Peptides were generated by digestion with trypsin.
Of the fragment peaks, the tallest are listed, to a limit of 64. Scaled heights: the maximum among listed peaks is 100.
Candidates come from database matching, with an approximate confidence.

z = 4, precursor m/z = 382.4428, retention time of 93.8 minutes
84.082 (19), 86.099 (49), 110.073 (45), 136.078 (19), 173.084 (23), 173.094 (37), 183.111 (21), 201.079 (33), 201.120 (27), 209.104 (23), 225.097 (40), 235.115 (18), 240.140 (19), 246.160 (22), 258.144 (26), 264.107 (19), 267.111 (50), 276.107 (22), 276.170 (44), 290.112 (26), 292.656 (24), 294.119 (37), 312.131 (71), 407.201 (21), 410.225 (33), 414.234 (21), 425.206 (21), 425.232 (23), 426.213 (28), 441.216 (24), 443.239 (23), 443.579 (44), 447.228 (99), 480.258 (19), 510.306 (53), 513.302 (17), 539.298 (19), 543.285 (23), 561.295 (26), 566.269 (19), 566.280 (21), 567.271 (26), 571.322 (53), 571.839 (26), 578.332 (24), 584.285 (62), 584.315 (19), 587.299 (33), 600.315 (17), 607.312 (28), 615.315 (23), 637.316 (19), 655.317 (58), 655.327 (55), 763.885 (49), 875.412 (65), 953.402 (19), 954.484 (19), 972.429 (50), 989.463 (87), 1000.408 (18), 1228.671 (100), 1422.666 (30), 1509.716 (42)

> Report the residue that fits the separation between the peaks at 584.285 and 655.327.
The gap amounts to 71.042; the matching residue is alanine (A) at residue mass 71.037.

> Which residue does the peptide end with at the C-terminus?
Residue: arginine (R).

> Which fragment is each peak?
86.099 = imm. L/I | 110.073 = imm. H | 136.078 = imm. Y | 246.160 = y2 | 294.119 = b3-18 | 312.131 = b3 | 407.201 = b4-18 | 447.228 = y4 | 566.280 = y5-18 | 567.271 = y5-17 | 584.285 = y5 | 637.316 = y6-18 | 655.327 = y6 | 875.412 = y8 | 972.429 = y9-17 | 989.463 = y9 | 1422.666 = y13-17

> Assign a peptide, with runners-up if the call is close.
1. SSHIINGYAHSNAR 0.99

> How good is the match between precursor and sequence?
Theoretical m/z 382.4419; mass error +2.3 ppm.

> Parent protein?
Elongation factor Ts (tsf, P55975, Helicobacter pylori), residues 150 to 163.

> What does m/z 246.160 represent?
The identity of the m/z 246.160 peak is y2: the last 2 residues (AR), charge 1+.